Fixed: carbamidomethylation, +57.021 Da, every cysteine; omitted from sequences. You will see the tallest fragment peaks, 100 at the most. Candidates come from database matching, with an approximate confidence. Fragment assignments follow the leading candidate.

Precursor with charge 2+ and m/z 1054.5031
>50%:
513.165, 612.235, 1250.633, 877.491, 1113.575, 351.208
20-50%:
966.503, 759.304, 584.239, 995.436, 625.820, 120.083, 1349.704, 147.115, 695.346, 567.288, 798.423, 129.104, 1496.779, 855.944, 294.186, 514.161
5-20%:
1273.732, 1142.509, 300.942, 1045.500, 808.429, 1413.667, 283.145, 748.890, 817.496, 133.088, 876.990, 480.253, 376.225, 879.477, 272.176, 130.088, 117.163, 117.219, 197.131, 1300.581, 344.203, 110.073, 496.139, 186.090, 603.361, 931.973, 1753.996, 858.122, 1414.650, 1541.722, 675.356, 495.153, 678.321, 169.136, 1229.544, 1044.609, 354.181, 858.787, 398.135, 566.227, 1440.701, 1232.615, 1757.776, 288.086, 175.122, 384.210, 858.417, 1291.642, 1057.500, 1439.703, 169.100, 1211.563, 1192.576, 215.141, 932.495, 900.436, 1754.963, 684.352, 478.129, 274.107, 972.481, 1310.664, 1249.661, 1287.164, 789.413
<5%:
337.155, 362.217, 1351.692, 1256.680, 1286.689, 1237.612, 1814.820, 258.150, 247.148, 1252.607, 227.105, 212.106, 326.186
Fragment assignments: 513.165 is b5 | 612.235 is b6 | 1250.633 is y11 | 1113.575 is y10 | 351.208 is y3 | 966.503 is y9 | 759.304 is b7 | 584.239 is a6 | 995.436 is b9 | 625.820 is y11^2+ | 120.083 is imm. F | 1349.704 is y12 | 147.115 is y1 | 695.346 is y6 | 567.288 is y5 | 798.423 is y14^2+ | 129.104 is y1-H2O | 1496.779 is y13 | 855.944 is y15^2+ | 294.186 is y2 | 1142.509 is b10 | 1045.500 is precursor-H2O^2+ | 808.429 is y7 | 1413.667 is b13 | 748.890 is y13^2+ | 480.253 is y4 | 879.477 is y8 | 130.088 is y1-NH3 | 1300.581 is b12 | 110.073 is imm. H | 496.139 is b5-NH3 | 1541.722 is b14 | 675.356 is y12^2+ | 495.153 is b5-H2O | 678.321 is y6-NH3 | 1229.544 is b11 | 398.135 is b4 | 1232.615 is y11-H2O | 288.086 is internal-GDD | 384.210 is internal-FVH | 274.107 is internal-SEG | 789.413 is y14-H2O^2+ | 1814.820 is b17 | 247.148 is internal-VF
Top candidate: (-18.01)-ENGDDVFVHFSAIQSEGFK - leaning, 75%
Measured neutral mass: 2106.992 Da

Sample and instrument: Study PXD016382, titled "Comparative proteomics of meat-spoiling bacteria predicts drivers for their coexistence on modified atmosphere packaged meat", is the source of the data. Experimental condition: material: bacterial cells; medium: meat simulation medium; time: exponential growth phase. The digestion used trypsin. The instrument in this experiment was Q Exactive HF-X; ions were fragmented by HCD.